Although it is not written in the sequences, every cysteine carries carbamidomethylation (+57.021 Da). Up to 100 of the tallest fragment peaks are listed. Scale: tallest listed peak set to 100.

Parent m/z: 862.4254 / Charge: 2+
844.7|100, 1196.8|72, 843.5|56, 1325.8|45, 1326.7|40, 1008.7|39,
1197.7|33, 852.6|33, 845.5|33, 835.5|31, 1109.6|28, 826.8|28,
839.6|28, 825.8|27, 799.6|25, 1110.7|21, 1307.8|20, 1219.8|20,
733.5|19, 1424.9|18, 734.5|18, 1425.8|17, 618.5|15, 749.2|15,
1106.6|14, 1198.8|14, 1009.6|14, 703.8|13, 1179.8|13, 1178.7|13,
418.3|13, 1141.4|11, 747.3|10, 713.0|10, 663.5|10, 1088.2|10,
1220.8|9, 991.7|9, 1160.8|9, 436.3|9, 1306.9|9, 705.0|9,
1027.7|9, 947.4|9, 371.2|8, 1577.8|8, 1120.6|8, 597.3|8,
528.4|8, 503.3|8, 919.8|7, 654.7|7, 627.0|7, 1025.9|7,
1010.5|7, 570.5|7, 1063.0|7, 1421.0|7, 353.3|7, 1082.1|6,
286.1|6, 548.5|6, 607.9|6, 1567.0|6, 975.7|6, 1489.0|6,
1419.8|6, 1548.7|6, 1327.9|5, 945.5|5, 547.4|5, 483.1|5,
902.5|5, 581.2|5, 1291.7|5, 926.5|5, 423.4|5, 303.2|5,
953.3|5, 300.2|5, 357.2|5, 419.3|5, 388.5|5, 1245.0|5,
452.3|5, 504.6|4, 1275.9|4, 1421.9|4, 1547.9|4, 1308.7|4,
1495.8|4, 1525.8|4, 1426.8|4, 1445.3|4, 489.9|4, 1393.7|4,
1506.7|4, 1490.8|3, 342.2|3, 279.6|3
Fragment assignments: 418.3 (y4), 547.4 (y5), 618.5 (y6), 733.5 (y7), 1008.7 (y9), 1109.6 (y10), 1196.8 (y11), 1325.8 (y12), 663.5 (y12++), 1424.9 (y13), 713.0 (y13++), 1495.8 (y14), 300.2 (b3), 528.4 (b5), 991.7 (b9), 1106.6 (b10), 1393.7 (b13), 1506.7 (b14), 1577.8 (b15), 1178.7 (y11-H2O), 1179.8 (y11-NH3), 1307.8 (y12-H2O), 597.3 (b6-H2O), 835.5 (a8), 419.3 (y4 M+1), 1009.6 (y9 M+1), 1110.7 (y10 M+1), 1197.7 (y11 M+1), 1326.7 (y12 M+1), 1425.8 (y13 M+1)
Best hit: LN[Deamidated]AVESTFQDAESIAK, highly likely, 95%
Modifications: deamidation on N2
Explained intensity: 42%
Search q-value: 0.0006
Order taken from the database: L1-N2, F8-Q9

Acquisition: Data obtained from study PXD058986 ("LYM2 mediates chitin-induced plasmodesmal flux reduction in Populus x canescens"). The sample is from Populus tremula x Populus alba. The protein sample was treated with trypsin for digestion. Recorded on LTQ Orbitrap Velos. Fragment masses are of low resolution, good to about 0.5 m/z.